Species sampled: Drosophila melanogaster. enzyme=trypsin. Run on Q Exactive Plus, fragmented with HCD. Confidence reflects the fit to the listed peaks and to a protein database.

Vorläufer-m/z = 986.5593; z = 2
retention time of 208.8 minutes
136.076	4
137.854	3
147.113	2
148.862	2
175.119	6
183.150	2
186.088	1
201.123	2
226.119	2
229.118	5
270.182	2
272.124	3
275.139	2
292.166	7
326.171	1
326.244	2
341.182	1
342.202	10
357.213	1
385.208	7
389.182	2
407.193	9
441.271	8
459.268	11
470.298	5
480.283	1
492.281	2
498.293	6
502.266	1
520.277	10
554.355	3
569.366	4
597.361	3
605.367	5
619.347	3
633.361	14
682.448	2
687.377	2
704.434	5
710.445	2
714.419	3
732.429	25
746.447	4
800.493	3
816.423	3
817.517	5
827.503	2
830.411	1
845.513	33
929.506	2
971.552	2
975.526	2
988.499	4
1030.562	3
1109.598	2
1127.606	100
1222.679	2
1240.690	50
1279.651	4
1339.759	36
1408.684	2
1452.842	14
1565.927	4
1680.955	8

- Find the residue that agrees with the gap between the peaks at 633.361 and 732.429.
  Here the gap is 99.068, a match for valine (V) with its residue mass of 99.068.

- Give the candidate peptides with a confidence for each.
  1) YKDLLVLPTLELDNGLR (0.99)

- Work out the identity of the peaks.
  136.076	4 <immonium Y>
137.854	3 <?>
147.113	2 <?>
148.862	2 <?>
175.119	6 <y1>
183.150	2 <?>
186.088	1 <?>
201.123	2 <internal-DL-CO>
226.119	2 <?>
229.118	5 <internal-DL>
270.182	2 <?>
272.124	3 <?>
275.139	2 <b2-NH3>
292.166	7 <b2>
326.171	1 <?>
326.244	2 <internal-LLV>
341.182	1 <?>
342.202	10 <internal-DLL>
357.213	1 <internal-KDL>
385.208	7 <?>
389.182	2 <b3-H2O>
407.193	9 <b3>
441.271	8 <internal-DLLV>
459.268	11 <y4>
470.298	5 <internal-KDLL>
480.283	1 <?>
492.281	2 <a4>
498.293	6 <?>
502.266	1 <b4-H2O>
520.277	10 <b4>
554.355	3 <?>
569.366	4 <?>
597.361	3 <?>
605.367	5 <a5>
619.347	3 <?>
633.361	14 <b5>
682.448	2 <?>
687.377	2 <y6>
704.434	5 <a6>
710.445	2 <?>
714.419	3 <b6-H2O>
732.429	25 <b6>
746.447	4 <?>
800.493	3 <?>
816.423	3 <y7>
817.517	5 <a7>
827.503	2 <b7-H2O>
830.411	1 <?>
845.513	33 <b7>
929.506	2 <y8>
971.552	2 <?>
975.526	2 <?>
988.499	4 <?>
1030.562	3 <y9>
1109.598	2 <y10-H2O>
1127.606	100 <y10>
1222.679	2 <y11-H2O>
1240.690	50 <y11>
1279.651	4 <?>
1339.759	36 <y12>
1408.684	2 <?>
1452.842	14 <y13>
1565.927	4 <y14>
1680.955	8 <y15>